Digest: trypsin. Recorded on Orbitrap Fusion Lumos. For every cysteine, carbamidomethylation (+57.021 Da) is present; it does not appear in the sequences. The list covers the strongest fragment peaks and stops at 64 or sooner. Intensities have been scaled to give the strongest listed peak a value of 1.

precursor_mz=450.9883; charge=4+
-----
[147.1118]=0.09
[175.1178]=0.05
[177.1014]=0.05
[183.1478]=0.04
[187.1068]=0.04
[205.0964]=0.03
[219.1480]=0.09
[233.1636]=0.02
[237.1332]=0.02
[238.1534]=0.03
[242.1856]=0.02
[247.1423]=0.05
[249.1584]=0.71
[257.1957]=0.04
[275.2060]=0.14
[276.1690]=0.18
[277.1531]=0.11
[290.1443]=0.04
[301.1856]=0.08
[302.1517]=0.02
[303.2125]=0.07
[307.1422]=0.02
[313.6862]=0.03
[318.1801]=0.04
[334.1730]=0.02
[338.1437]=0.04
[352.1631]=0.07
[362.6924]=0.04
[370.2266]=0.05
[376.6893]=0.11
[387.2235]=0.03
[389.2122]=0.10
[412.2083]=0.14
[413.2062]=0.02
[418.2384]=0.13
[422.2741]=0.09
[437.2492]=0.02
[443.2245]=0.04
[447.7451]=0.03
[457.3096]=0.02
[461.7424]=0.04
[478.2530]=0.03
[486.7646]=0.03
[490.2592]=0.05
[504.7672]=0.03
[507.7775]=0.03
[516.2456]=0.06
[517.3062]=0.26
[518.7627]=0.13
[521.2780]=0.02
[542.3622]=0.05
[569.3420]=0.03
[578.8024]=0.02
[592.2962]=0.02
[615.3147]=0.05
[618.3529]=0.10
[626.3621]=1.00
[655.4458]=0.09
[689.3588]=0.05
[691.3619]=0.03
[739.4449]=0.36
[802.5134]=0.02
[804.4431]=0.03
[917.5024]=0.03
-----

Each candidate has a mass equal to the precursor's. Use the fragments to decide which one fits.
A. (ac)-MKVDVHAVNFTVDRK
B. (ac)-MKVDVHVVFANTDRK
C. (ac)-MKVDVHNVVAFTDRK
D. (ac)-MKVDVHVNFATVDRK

Best fit: A
How many b and y ions does each candidate match? 13 for A, 7 for B, 7 for C and 10 for D.

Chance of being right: 0.99
Peak annotations: {"y1": 147.1118, "b2": 302.1517, "y2": 303.2125, "b6++": 376.6893, "b7++": 412.2083, "y3": 418.2384, "b8++": 461.7424, "b4": 516.2456, "y4": 517.3062, "b9++": 518.7627, "b10++": 592.2962, "b5": 615.3147, "y5": 618.3529}